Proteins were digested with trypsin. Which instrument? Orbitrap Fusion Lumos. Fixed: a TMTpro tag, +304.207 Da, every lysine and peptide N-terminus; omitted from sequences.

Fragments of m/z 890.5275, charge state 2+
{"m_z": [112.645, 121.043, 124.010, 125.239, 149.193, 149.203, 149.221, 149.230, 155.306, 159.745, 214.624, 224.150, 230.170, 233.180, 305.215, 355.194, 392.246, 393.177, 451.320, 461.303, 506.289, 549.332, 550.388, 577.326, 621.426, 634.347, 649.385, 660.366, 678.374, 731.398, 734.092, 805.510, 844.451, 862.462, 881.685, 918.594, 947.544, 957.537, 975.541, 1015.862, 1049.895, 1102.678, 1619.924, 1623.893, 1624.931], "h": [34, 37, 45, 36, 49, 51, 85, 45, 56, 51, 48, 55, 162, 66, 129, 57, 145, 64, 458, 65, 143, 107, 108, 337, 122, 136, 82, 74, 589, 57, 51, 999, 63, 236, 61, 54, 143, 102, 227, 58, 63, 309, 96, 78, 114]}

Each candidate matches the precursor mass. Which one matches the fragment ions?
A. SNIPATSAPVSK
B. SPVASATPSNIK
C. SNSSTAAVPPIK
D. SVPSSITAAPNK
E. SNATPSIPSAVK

The peptide is SNATPSIPSAVK (E). Matched b and y ions by option: 5 for A, 2 for B, 3 for C, 2 for D and 12 for E.

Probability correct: 99%
Peak annotations:
305.215,whole tag
392.246,b1
451.320,y1
506.289,b2
549.332,a3
550.388,y2
577.326,b3
621.426,y3
660.366,b4-H2O
678.374,b4
805.510,y5
844.451,b6-H2O
862.462,b6
918.594,y6
947.544,a7
957.537,b7-H2O
975.541,b7
1102.678,y8